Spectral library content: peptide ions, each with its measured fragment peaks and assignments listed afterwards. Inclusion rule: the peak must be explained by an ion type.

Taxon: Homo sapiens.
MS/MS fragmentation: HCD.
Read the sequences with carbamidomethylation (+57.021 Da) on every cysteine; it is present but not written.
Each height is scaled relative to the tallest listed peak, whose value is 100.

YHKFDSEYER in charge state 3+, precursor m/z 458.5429
102.055/28 <Imm-E>
110.071/77 <Imm-H>
120.081/35 <Imm-F>
136.076/100 <Imm-Y>
175.119/29 <y1>
273.134/6 <a2>
301.129/19 <b2>
304.160/15 <y2>
346.165/6 <b5++>
404.188/9 <y9+++>
467.226/35 <y3>
537.247/6 <y8++>
596.263/10 <y4>
605.775/12 <y9++>
683.302/13 <y5>
798.326/5 <y6>
945.398/17 <y7>
Confidence: confident, 99%

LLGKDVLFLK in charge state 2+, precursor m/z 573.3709
120.081/14 <Imm-F>
129.103/40 <y1-H2O>
130.087/14 <y1-NH3>
147.113/29 <y1>
186.124/19 <int. GK>
199.181/77 <a2>
227.176/21 <b2>
260.197/19 <y2>
261.161/4 <int. LF>
299.209/3 <int. LGK>
328.189/10 <int. DVL>
400.222/4 <int. GKDV>
407.266/17 <y3>
431.774/7 <y7++>
460.285/38 <y8++>
475.256/8 <int. DVLF>
516.827/44 <y9++>
520.351/15 <y4>
527.321/6 <b5>
619.417/14 <y5>
626.391/10 <b6>
734.446/35 <y6>
739.475/11 <b7>
886.542/23 <b8>
901.560/4 <y8-H2O>
919.562/100 <y8>
999.634/6 <b9>
1032.646/13 <y9>
Confidence: confident, 99%

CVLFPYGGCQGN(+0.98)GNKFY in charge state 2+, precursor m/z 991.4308
120.081/9 <Imm-F>
133.043/10 <a1>
136.075/4 <Imm-Y>
213.159/3 <int. VL>
232.111/60 <a2>
233.164/4 <int. LF-CO>
260.106/100 <b2>
261.156/2 <int. LF>
289.095/2 <int. CQ>
329.148/3 <y2>
345.195/7 <a3>
355.178/4 <b3-H2O>
373.189/70 <b3>
492.263/5 <a4>
520.260/5 <b4>
535.194/4 <int. PYGGC>
628.308/3 <y5>
663.252/3 <int. PYGGCQ>
731.805/6 <y13++>
743.338/2 <y6>
800.355/4 <y7>
1145.461/2 <y10>
1185.458/2 <y11-NH3>
1202.485/8 <y11>
1365.548/3 <y12>
1445.577/5 <y13-NH3>
1462.603/32 <y13>
1609.668/6 <y14>
Confidence: confident, 98%